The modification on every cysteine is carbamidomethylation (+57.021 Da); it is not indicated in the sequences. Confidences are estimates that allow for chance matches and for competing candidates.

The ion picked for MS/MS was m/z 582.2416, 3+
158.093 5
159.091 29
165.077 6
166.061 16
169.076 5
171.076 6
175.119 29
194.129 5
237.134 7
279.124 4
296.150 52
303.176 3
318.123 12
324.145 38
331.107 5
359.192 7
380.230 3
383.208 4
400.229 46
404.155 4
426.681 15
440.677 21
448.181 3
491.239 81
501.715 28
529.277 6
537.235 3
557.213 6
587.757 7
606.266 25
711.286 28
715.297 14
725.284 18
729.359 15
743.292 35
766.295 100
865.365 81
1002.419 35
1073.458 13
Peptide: HWSCTAHVCDGVCR
Probability correct: 99%
Mods: only the fixed ones; Molecular formula: C70H105N25O22S3; Calculated mass: 1743.7028 Da; Precursor mass error: +0.1 ppm; Backbone bonds with an ion: 9 of 13; Protein match: von Willebrand factor (vwf, A0ABM3CDC4); Protein's organism: Salmo salar
Matched peaks:
158.093 5 y1-NH3
159.091 29 immonium W
165.077 6 ?
166.061 16 ?
169.076 5 ?
171.076 6 ?
175.119 29 y1
194.129 5 ?
237.134 7 int HV
279.124 4 ?
296.150 52 a2
303.176 3 ?
318.123 12 y2-NH3
324.145 38 b2
331.107 5 ?
359.192 7 ?
380.230 3 ?
383.208 4 ?
400.229 46 ?
404.155 4 ?
426.681 15 ?
440.677 21 b7 2+
448.181 3 ?
491.239 81 y4
501.715 28 y8 2+
529.277 6 ?
537.235 3 y9 2+
557.213 6 ?
587.757 7 y10 2+
606.266 25 y5
711.286 28 y12 2+
715.297 14 a6
725.284 18 b6-H2O
729.359 15 ?
743.292 35 b6
766.295 100 y6
865.365 81 y7
1002.419 35 y8
1073.458 13 y9

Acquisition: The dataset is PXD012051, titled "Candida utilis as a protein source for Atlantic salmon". Species of origin: Salmo salar. Sample conditions: material: blood plasma. Digest: trypsin. Spectra from Q Exactive.